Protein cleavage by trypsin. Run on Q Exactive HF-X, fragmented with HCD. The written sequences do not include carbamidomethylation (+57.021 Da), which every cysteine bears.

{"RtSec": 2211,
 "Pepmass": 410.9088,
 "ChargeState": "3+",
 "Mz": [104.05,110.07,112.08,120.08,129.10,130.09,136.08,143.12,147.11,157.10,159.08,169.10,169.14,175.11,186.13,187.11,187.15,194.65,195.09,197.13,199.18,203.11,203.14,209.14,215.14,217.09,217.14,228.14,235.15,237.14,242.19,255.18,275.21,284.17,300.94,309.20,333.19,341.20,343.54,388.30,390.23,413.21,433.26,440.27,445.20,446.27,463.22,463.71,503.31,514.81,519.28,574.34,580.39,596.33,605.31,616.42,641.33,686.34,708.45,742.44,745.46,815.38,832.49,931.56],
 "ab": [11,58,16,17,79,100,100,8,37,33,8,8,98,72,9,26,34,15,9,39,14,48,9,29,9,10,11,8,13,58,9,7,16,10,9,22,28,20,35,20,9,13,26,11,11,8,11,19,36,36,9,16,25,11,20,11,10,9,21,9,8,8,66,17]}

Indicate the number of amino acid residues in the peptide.
Its length is 11 residues.

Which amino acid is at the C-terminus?
Lysine, K.

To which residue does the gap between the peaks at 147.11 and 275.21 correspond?
Taking the difference yields 128.10, in agreement with lysine (K), residue mass 128.09.

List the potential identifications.
TTPVSEIDLKK
How sure: almost certain, 99%
Close rivals: none in contention

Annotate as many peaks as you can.
129.10 y1-H2O
130.09 y1-NH3
147.11 y1
175.11 a2
194.65 y3 2+
203.11 b2
275.21 y2
343.54 y9 3+
388.30 y3
413.21 int PVSE
445.20 int SEID
514.81 y9 2+
641.33 int PVSEID
745.46 y6
832.49 y7
931.56 y8
Looks chimeric with: HVPVYVQEDMVGHK, 4+, precursor 410.21. Ions: b2 237.14, y3 341.20, b4 433.26, y4 440.27, b5 596.33, y6 686.34, y7 815.38